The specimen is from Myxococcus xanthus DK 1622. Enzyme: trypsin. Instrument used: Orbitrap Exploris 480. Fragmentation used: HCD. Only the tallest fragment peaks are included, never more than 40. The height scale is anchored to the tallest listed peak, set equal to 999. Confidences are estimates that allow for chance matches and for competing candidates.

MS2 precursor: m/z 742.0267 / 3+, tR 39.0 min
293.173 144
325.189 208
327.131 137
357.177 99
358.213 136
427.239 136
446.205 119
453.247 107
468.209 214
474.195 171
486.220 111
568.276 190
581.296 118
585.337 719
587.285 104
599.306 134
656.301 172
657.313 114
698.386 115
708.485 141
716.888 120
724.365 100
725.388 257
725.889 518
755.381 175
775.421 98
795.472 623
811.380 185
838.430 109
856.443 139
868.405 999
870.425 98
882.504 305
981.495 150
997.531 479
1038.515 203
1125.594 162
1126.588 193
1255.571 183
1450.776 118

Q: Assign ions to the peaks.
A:
y6	724.365
y7	811.380
y8	868.405
y9	981.495
y10	1038.515
y12	1255.571
b4	486.220
b5	599.306
b6	698.386
b8	856.443
b4-H2O	468.209
b5-H2O	581.296
b8-H2O	838.430
int LQD	357.177

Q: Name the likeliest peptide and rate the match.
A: ELQDIVSALGC[+57.0215]GIGSDFDISK
Reliability: 0.90
Looks chimeric with: DNPFLSVPNLQDSPIPEALR/3 at m/z 741.39, with b3 327.131, y5 585.337, b5 587.285, y7 795.472, y8 882.504, y9 997.531, y10 1125.594